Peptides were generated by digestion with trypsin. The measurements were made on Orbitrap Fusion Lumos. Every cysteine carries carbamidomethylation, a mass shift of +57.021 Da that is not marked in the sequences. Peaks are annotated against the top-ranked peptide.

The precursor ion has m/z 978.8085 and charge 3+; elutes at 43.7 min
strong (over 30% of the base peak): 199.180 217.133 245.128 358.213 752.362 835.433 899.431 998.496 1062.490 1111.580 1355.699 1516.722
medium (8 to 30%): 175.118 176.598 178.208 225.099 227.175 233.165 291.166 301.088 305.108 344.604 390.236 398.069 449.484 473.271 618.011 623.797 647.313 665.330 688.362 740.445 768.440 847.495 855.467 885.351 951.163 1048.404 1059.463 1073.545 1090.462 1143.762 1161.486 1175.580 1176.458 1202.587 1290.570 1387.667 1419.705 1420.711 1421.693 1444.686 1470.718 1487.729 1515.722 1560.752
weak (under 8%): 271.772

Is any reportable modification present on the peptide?
Yes, report dioxidation on W9 and oxidation on M22.

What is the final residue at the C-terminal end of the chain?
Lysine (K)

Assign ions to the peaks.
291.166 y3; 390.236 y4; 665.330 y6; 752.362 y7; 899.431 y8; 1062.490 y9; 1175.580 y10; 1419.705 y12; 227.175 b2; 768.440 b7; 855.467 b8; 1073.545 b9; 1202.587 b10; 1387.667 b12; 1444.686 b13; 1515.722 b14; 473.271 y5-CH4SO; 647.313 y6-H2O; 688.362 y7-CH4SO; 835.433 y8-CH4SO; 998.496 y9-CH4SO; 1111.580 y10-CH4SO; 1355.699 y12-CH4SO; 199.180 a2; 740.445 a7; 1487.729 a14; 358.213 PFL internal; 1420.711 y12 13C; 1516.722 b14 13C

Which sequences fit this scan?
{"IILGYAHSW(+31.99)ENAGAPFLYFSQM(+15.99)VGSK": 0.90}

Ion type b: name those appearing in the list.
b2, b7, b8, b9, b10, b12, b13 and b14.

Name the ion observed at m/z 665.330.
The ion y6 gives the peak at m/z 665.330; it corresponds to the last 6 residues (QMVGSK), charge 1+.